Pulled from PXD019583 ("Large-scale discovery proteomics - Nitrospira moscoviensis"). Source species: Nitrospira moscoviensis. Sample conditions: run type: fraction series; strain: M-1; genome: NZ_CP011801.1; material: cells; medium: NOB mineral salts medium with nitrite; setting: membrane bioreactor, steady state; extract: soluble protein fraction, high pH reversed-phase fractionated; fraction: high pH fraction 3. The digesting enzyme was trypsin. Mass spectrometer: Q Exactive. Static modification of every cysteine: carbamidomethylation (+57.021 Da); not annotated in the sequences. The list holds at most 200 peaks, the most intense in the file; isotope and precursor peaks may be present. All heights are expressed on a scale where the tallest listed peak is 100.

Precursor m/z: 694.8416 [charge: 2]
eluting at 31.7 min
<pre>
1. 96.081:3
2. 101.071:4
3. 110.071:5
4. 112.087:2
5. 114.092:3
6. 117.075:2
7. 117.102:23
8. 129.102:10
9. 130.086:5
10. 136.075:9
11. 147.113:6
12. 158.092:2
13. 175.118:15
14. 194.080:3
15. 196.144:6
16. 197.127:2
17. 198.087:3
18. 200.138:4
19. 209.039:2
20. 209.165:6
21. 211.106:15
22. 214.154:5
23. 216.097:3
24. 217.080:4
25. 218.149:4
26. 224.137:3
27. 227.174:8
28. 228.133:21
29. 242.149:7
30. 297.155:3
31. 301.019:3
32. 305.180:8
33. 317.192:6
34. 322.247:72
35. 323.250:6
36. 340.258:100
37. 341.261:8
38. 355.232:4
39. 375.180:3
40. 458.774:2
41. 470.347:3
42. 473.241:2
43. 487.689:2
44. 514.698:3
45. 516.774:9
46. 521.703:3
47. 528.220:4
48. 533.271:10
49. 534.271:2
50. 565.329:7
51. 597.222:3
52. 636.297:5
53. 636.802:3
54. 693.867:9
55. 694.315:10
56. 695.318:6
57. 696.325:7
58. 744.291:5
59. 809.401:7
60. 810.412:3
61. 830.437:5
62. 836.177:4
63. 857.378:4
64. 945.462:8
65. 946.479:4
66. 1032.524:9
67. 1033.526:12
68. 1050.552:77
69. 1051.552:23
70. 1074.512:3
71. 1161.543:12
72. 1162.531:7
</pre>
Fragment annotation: 228.13 (b2) | 211.11 (b2-NH3) | 1161.54 (y11) | 129.10 (y1-H2O) | 945.46 (y9) | 305.18 (y3) | 565.33 (y5) | 147.11 (y1) | 130.09 (y1-NH3) | 110.07 (immonium H) | 830.44 (y8) | 636.30 (y12-H2O++) | 200.14 (a2) | 101.07 (immonium Q) | 218.15 (y2) | 636.80 (y12-H2O++ iso1) | 1074.51 (y10) | 297.16 (b3-H2O) | 473.24 (y9++)
Call: VQSEN[+0.9840]GAHFLSAK (prob. 98%)
Modifications: deamidation on N5 | Elemental formula: C60H93N17O21 | Theoretical neutral mass: 1387.6732 Da | Precursor error: -3.3 ppm | Bond coverage: 8 of 12 | Precursor neutral mass: 1387.669 Da | Residues the ladder does not order: V1-Q2, G6-H8, F9-L10